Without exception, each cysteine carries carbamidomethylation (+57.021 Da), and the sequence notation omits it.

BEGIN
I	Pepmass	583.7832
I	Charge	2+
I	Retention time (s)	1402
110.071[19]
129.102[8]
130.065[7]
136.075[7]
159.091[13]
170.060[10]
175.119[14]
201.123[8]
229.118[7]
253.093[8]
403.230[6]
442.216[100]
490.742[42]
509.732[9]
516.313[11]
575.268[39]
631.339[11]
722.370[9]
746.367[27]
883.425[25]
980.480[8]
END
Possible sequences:
  WPHDDLVER (high)
Mods: none; Calculated monoisotopic mass: 1165.5516 Da; Mass error: +0.2 ppm; Bond coverage: 7 of 8; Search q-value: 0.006; Termini: one end was not made by the enzyme; Residues the ladder does not order: V7-E8
Peak assignments: 442.22 is y7²⁺ | 490.74 is y8²⁺ | 575.27 is p-NH3²⁺ | 746.37 is y6 | 883.43 is y7 | 110.07 is immonium H | 175.12 is y1 | 159.09 is immonium W | 631.34 is y5 | 516.31 is y4 | 980.48 is y8 | 201.12 is internal DL-CO | 253.09 is internal HD | 229.12 is internal DL | 403.23 is y3

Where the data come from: Conditions of this sample: material: biological traces on historical clothing; extract: SDS-PAGE single band, trypsin digest. The enzyme used for digestion was trypsin. Acquisition was done on Orbitrap Astral.